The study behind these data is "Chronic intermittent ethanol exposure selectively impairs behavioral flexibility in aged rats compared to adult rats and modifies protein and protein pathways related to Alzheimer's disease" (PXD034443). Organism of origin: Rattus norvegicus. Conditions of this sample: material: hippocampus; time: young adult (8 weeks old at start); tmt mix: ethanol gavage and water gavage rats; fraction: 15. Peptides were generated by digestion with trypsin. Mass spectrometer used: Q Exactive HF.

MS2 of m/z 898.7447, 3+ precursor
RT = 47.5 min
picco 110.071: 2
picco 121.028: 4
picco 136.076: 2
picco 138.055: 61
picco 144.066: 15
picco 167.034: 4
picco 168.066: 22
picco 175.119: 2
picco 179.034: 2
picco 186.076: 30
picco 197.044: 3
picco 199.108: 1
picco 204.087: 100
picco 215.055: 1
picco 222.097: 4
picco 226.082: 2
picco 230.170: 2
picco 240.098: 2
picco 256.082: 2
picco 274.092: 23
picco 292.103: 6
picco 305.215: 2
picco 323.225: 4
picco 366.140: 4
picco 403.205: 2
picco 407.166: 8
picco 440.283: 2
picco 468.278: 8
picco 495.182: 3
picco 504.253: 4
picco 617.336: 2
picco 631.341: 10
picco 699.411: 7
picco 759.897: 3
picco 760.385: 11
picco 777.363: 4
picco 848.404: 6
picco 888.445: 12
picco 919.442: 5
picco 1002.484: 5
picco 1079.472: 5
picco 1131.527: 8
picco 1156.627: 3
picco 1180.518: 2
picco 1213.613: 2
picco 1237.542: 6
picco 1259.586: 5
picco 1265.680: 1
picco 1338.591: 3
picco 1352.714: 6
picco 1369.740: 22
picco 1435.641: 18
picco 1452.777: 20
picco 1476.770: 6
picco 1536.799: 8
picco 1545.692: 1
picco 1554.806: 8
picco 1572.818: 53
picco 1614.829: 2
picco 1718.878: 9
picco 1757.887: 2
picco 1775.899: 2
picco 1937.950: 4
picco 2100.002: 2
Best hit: [+304.2071]-YYEQNEQPTGTC[+57.0215]AAC[+57.0215]ITGGNR
Confidence in the match: 0.99
Other contenders: n/a
Calculated mass: 2693.2135 Da | Precursor mass error: -0.4 ppm | Cleavages seen: 18 of 20 | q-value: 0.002 | Protein: Adenosine kinase (Adk, Q64640) | Residues: 128-148 | Measured neutral mass: 2693.212 Da
Assigned peaks:
* 175.119 = y1
* 403.205 = y4
* 504.253 = y5
* 617.336 = y6
* 777.363 = y7
* 848.404 = y8
* 919.442 = y9
* 1079.472 = y10
* 1180.518 = y11
* 1237.542 = y12
* 1338.591 = y13
* 1435.641 = y14
* 468.278 = b1
* 631.341 = b2
* 760.385 = b3
* 888.445 = b4
* 1002.484 = b5
* 1131.527 = b6
* 1259.586 = b7
* 1545.692 = y15-H2O
* 440.283 = a1
* 136.076 = Y immonium
* 305.215 = cleaved tag